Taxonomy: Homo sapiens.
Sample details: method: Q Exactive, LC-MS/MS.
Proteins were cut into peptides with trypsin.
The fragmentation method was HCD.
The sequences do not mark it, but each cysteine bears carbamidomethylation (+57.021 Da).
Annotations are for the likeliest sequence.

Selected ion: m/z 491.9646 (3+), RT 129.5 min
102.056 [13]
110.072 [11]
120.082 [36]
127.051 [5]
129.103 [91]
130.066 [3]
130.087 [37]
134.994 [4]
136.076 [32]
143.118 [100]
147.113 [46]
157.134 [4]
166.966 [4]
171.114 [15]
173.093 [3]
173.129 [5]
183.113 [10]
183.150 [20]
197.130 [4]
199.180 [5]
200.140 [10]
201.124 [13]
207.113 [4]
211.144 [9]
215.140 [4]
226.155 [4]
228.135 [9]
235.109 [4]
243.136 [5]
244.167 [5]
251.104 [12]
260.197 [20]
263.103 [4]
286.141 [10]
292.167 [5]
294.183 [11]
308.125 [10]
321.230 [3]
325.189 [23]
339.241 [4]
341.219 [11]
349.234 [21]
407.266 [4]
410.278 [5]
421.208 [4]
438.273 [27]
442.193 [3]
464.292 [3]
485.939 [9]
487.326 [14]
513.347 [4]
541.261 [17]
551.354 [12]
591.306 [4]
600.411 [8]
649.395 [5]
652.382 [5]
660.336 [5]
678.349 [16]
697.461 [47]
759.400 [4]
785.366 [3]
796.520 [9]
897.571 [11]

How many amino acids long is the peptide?
Residues: 13.

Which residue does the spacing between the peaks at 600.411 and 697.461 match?
Gap: 97.050 | Match: proline (P) | Residue mass: 97.053

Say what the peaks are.
143.118 a2
129.103 y1-H2O
697.461 y6
147.113 y1
130.087 y1-NH3
136.076 immonium Y
438.273 int(PINL)
325.189 int(PIN)
349.234 y6 2+
183.150 int(PI-CO)
260.197 y2
678.349 b6
171.114 b2
487.326 y4
201.124 int(TV)
551.354 int(PINLI)
341.219 int(INL)
897.571 y8
200.140 int(IN-CO)
183.113 int(TV-H2O)
286.141 b3
796.520 y7
228.135 int(IN)
211.144 int(PI)
600.411 y5
292.167 int(YK)
244.167 y4 2+
660.336 b6-H2O
173.129 int(TV-CO)
652.382 y11 2+
759.400 b7-H2O
197.130 int(VP)
513.347 y9 2+

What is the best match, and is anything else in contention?
GIDYKTVPINLIK
Match probability: 99%
Alternative assignments: none

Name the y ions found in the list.
y1, y2, y4, y5, y6, y7, y8, y9 and y11.

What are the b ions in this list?
b2, b3 and b6.

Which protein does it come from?
Maleylacetoacetate isomerase (GSTZ1, O43708), residues 28 to 40.

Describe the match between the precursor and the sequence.
From the calculated m/z, 491.9607, an error of +7.9 ppm follows.